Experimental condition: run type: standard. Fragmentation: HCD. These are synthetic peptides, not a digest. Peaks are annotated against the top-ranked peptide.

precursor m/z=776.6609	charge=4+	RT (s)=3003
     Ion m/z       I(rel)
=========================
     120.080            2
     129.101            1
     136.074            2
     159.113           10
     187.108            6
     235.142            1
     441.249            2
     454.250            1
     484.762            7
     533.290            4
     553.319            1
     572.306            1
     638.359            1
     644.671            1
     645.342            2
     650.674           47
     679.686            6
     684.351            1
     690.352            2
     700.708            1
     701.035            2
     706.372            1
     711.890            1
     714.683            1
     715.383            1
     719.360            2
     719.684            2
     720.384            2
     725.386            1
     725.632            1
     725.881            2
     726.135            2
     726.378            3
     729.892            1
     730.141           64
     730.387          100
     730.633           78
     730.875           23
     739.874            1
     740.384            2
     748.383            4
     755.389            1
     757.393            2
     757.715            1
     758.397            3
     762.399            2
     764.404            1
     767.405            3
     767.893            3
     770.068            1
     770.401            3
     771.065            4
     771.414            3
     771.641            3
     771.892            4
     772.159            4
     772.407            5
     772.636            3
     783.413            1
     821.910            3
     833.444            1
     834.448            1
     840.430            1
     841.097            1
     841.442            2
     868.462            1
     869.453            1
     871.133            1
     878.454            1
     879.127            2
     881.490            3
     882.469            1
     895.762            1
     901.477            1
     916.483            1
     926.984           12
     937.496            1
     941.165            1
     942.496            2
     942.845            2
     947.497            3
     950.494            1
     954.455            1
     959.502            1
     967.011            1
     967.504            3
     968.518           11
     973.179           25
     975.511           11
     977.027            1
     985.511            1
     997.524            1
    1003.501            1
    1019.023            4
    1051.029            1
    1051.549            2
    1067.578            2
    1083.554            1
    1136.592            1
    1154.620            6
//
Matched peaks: 454.250 y4, 553.319 y5 +V, 868.462 y8 +DLS, 684.351 y13²⁺, 748.383 y14²⁺ +Q, 821.910 y15²⁺ +F, 878.454 y16²⁺ +I, 926.984 y17²⁺ +P, 975.511 y18²⁺ +P, 650.674 y18³⁺, 1019.023 y19²⁺ +S, 679.686 y19³⁺, 841.097 y24³⁺, 973.179 y27³⁺ +PWL, 187.108 b2 +SV, 968.518 b9, 484.762 b9²⁺, 1067.578 b10 +V, 1154.620 b11 +S, 739.874 y14-NH3²⁺, 869.453 y16-H2O²⁺, 159.113 a2, 772.159 precursor-H2O⁴⁺, 772.407 precursor-NH3⁴⁺, 120.080 F immonium
Interpretation: SVPWLKAGEVSPPIFQEDAALDLSVAAHR (90%)
Chemical formula: C141H219N37O42
Monoisotopic mass: 3102.6138 Da
Mass error: +0.2 ppm
Backbone bonds with an ion: 13 of 28
Precursor neutral mass: 3102.614 Da
Order not shown by the fragments: S1-V2, P3-L5, K6-E9, E17-L21, D22-S24, A26-R29